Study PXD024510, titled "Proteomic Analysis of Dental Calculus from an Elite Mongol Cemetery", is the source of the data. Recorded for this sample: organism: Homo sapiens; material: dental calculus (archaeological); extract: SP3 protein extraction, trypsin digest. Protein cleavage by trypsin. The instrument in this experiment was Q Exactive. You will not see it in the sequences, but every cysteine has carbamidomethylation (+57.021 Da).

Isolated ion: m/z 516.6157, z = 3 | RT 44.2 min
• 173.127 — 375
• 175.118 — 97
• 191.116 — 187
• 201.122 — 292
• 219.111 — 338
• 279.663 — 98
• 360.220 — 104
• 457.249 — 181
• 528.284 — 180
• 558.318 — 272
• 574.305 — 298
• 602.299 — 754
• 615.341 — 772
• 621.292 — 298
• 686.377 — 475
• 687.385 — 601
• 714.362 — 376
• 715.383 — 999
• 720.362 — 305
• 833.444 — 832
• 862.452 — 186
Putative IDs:
#1 RPGGSFIFAGPTGVGK (90%)
Chemical formula: C71H110N20O19
Precursor error: -0.2 ppm
Stretches of unproven order: R1-F6, P11-T12, G13-K16
Peak identities: 715.383 -> b7, 833.444 -> y9, 615.341 -> y7, 602.299 -> b6, 687.385 -> a7, 686.377 -> y8, 219.111 -> int(FA), 574.305 -> a6, 558.318 -> y6, 191.116 -> int(FA-CO), 862.452 -> b8, 360.220 -> y4, 279.663 -> y6 2+